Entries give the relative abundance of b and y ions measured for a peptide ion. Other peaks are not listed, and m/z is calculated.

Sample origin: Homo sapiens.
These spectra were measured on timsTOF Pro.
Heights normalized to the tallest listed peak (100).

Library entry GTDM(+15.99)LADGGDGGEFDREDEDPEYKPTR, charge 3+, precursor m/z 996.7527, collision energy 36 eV
274.103  100 (b3)
373.219  47 (y3)
421.139  12 (b4)
445.740  61 (y7^2)
534.223  11 (b5)
567.775  48 (y9^2)
605.260  27 (b6)
720.287  11 (b7)
767.860  45 (y12^2)
890.473  48 (y7)
949.357  63 (b10)
963.429  24 (y15^2)
991.940  56 (y16^2)
1005.500  52 (y8)
1020.451  31 (y17^2)
1106.475  90 (y19^2)
1134.986  47 (y20^2)
1162.940  48 (b22^2)
1192.499  87 (y21^2)
1228.018  44 (y22^2)
1284.560  41 (y23^2)
1308.519  21 (b24^2)

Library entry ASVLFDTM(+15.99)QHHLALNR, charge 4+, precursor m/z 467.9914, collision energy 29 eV
289.162  60 (y2)
362.217  94 (y6^2)
402.246  50 (y3)
430.746  48 (y7^2)
473.283  100 (y4)
586.367  80 (y5)
618.817  63 (y10^2)
676.330  53 (y11^2)
723.426  100 (y6)
749.865  50 (y12^2)
860.485  56 (y7)
988.544  58 (y8)

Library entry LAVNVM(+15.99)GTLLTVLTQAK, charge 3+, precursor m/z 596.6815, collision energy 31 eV
284.197  42 (b3)
346.208  35 (y3)
398.240  67 (b4)
447.256  100 (y4)
497.308  47 (b5)
560.340  66 (y5)
644.344  29 (b6)
659.409  47 (y6)
760.456  67 (y7)
802.413  26 (b8)
802.458  44 (y15^2)
873.540  79 (y8)
915.497  25 (b9)
986.624  26 (y9)
1144.694  60 (y11)

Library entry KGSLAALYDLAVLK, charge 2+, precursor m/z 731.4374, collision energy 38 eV
260.197  100 (y2)
359.265  80 (y3)
386.240  45 (b4)
457.277  48 (b5)
528.314  59 (b6)
543.386  51 (y5)
641.398  62 (b7)
658.413  21 (y6)
804.461  38 (b8)
821.477  66 (y7)
919.488  35 (b9)
934.561  20 (y8)
1005.598  12 (y9)
1032.572  13 (b10)
1076.635  37 (y10)
1103.609  83 (b11)
1202.678  11 (b12)
1276.751  58 (y12)
1315.762  24 (b13)
1333.773  43 (y13)

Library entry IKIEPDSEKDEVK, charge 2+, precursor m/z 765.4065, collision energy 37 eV
242.186  100 (b2)
355.270  57 (b3)
375.224  33 (y3)
484.313  71 (b4)
490.251  56 (y4)
618.346  20 (y5)
696.393  23 (b6)
834.420  28 (y7)
949.447  7 (y8)
1046.500  42 (y9)
1155.589  17 (b10)
1175.543  52 (y10)
1284.632  17 (b11)
1288.627  35 (y11)

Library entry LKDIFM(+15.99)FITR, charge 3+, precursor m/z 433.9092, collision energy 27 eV
242.186  24 (b2)
276.167  40 (y2)
357.213  38 (b3)
389.251  37 (y3)
456.238  14 (b7^2)
470.297  35 (b4)
536.319  100 (y4)
593.818  19 (y9^2)
617.366  20 (b5)
683.354  42 (y5)
764.401  5 (b6)
830.423  11 (y6)
1058.534  19 (y8)

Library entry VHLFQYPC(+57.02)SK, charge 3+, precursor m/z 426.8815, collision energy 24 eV
234.145  41 (y2)
237.135  56 (b2)
249.147  39 (b4^2)
350.219  45 (b3)
394.175  23 (y3)
443.235  13 (b7^2)
491.228  100 (y4)
497.287  58 (b4)
625.346  47 (b5)
654.292  37 (y5)
782.350  31 (y6)

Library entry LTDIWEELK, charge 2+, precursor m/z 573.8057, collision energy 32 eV
215.139  11 (b2)
443.250  11 (b4)
518.282  26 (y4)
704.361  24 (y5)
758.372  9 (b6)
817.445  20 (y6)
932.472  100 (y7)
1033.520  17 (y8)

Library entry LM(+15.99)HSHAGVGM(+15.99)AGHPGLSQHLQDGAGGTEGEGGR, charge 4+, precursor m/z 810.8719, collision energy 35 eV
445.702  79 (y10^2)
475.226  43 (y5)
485.218  92 (b4)
527.234  58 (b10^2)
531.726  73 (y12^2)
595.755  69 (y13^2)
604.269  94 (y6)
622.277  52 (b5)
659.793  54 (b13^2)
693.314  76 (b6)
705.316  77 (y7)
720.827  41 (y15^2)
762.338  21 (y8)
819.359  26 (y9)
828.372  65 (y17^2)
849.404  43 (b8)
890.396  39 (y10)
900.917  28 (b18^2)
906.425  24 (b9)
913.425  62 (y19^2)
947.418  100 (y11)
961.951  36 (y20^2)
969.447  60 (b19^2)
1030.481  22 (y21^2)
1053.460  57 (b10)
1062.445  10 (y12)
1181.519  21 (b12)
1190.503  68 (y13)
1303.587  20 (y14)